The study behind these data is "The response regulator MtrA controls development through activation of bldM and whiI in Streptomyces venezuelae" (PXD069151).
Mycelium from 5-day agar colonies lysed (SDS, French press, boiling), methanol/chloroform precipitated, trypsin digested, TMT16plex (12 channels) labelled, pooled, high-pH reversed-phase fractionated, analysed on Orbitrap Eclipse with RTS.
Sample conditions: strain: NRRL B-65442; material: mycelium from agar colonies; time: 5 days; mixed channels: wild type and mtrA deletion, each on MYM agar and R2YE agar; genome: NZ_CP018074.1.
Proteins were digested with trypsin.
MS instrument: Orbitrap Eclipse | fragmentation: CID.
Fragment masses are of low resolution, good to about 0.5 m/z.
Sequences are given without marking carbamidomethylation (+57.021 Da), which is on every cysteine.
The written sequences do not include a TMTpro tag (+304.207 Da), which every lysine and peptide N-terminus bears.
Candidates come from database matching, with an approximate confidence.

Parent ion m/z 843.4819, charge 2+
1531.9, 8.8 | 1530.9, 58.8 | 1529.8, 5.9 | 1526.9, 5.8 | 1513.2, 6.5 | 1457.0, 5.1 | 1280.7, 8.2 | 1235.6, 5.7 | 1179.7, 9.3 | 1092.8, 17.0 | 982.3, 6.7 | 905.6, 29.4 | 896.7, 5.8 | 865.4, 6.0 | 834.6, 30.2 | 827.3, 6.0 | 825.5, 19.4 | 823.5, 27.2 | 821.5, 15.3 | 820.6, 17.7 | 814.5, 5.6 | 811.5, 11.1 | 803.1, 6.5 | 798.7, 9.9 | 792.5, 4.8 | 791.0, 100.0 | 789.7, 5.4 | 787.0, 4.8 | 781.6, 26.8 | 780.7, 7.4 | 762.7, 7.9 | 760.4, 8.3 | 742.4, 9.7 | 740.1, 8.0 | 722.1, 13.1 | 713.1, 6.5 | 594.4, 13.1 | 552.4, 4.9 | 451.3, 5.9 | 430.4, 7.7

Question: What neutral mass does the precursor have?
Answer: The calculation (m/z − 1.00728) × 2 returns 1684.949 Da.

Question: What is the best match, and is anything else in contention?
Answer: TTSPVDTQTK, 99%

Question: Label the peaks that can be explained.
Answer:
precursor-H2O^2: 834.6
b6: 905.6
y4: 781.6
y7: 1092.8
b3: 594.4
y8: 1179.7
y9: 1280.7
y1: 451.3
y5: 896.7
b9: 1235.6
y2: 552.4

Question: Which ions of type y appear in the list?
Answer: y1, y2, y4, y5, y7, y8 and y9.

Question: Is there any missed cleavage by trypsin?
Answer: It has none.

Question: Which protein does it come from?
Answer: MFS transporter (DEJ46_10185, A0A5P2AT41), residues 2 to 11.